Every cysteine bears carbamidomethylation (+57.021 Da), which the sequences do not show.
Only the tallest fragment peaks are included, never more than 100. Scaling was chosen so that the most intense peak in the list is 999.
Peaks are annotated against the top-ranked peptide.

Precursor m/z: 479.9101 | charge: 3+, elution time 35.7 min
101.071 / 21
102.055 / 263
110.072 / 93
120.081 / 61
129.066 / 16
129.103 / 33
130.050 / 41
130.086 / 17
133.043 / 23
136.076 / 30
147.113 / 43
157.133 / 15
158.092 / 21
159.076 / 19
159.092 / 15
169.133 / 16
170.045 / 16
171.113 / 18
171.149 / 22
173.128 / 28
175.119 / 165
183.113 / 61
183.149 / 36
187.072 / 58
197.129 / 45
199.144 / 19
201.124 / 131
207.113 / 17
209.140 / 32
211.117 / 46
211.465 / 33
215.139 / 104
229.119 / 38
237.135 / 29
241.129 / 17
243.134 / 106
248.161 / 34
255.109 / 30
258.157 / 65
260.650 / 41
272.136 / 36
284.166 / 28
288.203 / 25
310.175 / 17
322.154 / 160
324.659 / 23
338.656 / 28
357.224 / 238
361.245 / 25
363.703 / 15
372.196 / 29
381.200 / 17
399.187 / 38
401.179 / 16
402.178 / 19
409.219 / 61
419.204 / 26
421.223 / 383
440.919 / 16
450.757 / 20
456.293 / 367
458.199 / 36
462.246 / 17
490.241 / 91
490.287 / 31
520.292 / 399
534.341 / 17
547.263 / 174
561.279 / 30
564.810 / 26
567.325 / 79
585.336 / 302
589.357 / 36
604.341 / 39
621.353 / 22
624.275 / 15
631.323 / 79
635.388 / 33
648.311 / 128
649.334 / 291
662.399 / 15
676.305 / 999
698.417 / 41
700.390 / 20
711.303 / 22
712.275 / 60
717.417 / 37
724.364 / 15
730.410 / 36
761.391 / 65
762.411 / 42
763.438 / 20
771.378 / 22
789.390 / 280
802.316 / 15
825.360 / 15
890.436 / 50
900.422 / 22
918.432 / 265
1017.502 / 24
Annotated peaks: 101.071 is int(AG-CO), 102.055 is immonium E, 120.081 is immonium F, 129.066 is int(AG), 158.092 is y1-NH3, 159.076 is int(GE-CO), 171.149 is int(VV-CO), 175.119 is y1, 187.072 is int(GE), 199.144 is int(VV), 201.124 is int(EV-CO), 211.117 is y3++, 215.139 is int(EL-CO), 229.119 is int(EV), 243.134 is int(EL), 255.109 is b2-NH3, 258.157 is y2-CH4SO, 260.650 is y4++, 272.136 is b2, 322.154 is y2, 338.656 is b6++, 357.224 is y3-CH4SO, 402.178 is b3-NH3, 419.204 is b3, 421.223 is y3, 456.293 is y4-CH4SO, 462.246 is a4, 490.241 is b4, 520.292 is y4, 547.263 is b5, 585.336 is y5-CH4SO, 631.323 is y5-H2O, 648.311 is a6, 649.334 is y5, 676.305 is b6, 698.417 is y6-CH4SO, 761.391 is a7, 762.411 is y6, 771.378 is b7-H2O, 789.390 is b7, 890.436 is a8, 900.422 is b8-H2O, 918.432 is b8, 1017.502 is b9
Top hit: DRFAGELEVVM(+15.99)R
Confidence: near certain
Modifications: oxidation on M11
Monoisotopic mass: 1436.7082 Da
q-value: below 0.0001
Measured neutral mass: 1436.708 Da

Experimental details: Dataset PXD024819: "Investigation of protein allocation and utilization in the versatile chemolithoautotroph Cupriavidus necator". The sample was prepared from Cupriavidus necator H16. Bead-beating lysis in urea/TEAB, DTT reduction, chloroacetamide alkylation, Lys-C and trypsin digestion, SPE cleanup; nanoLC C18 (50 cm) 90 min gradient on Q Exactive HF, data-dependent top-8 acquisition, label-free. enzyme=trypsin. These are HCD spectra acquired on Q Exactive HF.